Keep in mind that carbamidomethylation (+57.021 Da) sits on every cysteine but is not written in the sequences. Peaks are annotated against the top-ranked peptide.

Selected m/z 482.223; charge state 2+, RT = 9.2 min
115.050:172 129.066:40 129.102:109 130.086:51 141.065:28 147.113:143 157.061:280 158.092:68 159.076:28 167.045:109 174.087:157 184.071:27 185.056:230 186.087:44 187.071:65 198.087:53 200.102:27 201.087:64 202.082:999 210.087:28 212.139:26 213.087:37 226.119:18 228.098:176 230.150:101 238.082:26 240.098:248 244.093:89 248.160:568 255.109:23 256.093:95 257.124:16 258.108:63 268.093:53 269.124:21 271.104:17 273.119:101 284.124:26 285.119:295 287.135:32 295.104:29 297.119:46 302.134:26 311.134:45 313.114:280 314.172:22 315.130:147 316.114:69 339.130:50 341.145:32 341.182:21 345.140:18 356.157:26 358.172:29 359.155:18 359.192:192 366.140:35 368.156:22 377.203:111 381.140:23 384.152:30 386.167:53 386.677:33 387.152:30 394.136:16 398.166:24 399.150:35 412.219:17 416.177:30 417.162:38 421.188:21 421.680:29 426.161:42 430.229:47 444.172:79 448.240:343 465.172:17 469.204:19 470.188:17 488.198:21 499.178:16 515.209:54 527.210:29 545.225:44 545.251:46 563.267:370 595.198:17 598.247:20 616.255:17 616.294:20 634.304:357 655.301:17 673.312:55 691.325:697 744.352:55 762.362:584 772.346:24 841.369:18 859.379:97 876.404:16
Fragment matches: 147.11 y1+; 248.16 y2+; 377.20 y3+; 448.24 y4+; 563.27 y5+; 634.30 y6+; 691.33 y7+; 762.36 y8+; 876.40 y9+; 202.08 b2+; 273.12 b3+; 129.10 y1-H2O+; 130.09 y1-NH3+; 230.15 y2-H2O+; 359.19 y3-H2O+; 430.23 y4-H2O+; 545.25 y5-H2O+; 616.29 y6-H2O+; 673.31 y7-H2O+; 744.35 y8-H2O+; 859.38 y9-NH3+; 184.07 b2-H2O+; 185.06 b2-NH3+; 255.11 b3-H2O+; 256.09 b3-NH3+; 313.11 b4-NH3+; 384.15 b5-NH3+; 499.18 b6-NH3+; 174.09 a2+; 129.07 AG internal; 158.09 NA-CO internal; 159.08 AD-CO internal; 186.09 NA internal; 187.07 AD internal; 200.10 AGA internal; 201.09 AE internal; 244.09 GAD internal; 258.11 ADA internal; 284.12 AET-H2O internal; 302.13 AET internal; 315.13 AGAD internal; 316.11 DAE internal; 387.15 ADAE internal; 417.16 DAET internal
Candidates: {"SNAGADAETK": "99%"}
Modifications: none
Explained intensity: 71%
Bonds covered: 9 of 9
Protein match: Acrosomal protein KIAA1210 (KIAA1210, Q9ULL0)
Position in protein: 1602-1611
Order not fixed by the main ion series: none

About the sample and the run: Source organism: Homo sapiens. Recorded for this sample: clinical group: histologically normal; time: adult; material: testis; extract: basic reversed-phase peptide fractionation; method: basic reversed-phase fractionation, LTQ Orbitrap Elite; fraction: 07. Proteins were proteolysed with trypsin. Peptides were fragmented with HCD.